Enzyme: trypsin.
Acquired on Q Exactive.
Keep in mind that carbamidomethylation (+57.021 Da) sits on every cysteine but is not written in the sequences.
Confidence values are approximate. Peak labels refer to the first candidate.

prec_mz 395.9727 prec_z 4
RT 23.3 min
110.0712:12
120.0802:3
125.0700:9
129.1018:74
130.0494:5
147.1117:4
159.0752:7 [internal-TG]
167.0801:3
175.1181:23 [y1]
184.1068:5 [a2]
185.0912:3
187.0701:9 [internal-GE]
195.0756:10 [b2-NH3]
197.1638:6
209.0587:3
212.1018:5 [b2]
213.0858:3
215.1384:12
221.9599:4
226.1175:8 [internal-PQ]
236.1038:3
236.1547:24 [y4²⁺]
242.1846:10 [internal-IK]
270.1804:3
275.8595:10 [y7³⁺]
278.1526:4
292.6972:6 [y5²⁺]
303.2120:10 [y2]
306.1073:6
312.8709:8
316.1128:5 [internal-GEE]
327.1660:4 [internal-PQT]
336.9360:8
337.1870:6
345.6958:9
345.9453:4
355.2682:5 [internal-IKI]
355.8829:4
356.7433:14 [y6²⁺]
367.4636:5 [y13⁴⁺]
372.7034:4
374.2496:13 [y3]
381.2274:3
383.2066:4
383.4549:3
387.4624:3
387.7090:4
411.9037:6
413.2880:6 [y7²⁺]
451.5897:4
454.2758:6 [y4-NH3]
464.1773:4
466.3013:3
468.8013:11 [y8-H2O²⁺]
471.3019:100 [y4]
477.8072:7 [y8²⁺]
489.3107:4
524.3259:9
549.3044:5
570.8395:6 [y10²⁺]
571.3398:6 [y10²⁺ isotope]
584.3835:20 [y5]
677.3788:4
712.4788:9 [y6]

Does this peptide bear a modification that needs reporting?
No modification to report.

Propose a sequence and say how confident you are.
NPQTGEEIKIPAKR - very strong, 99%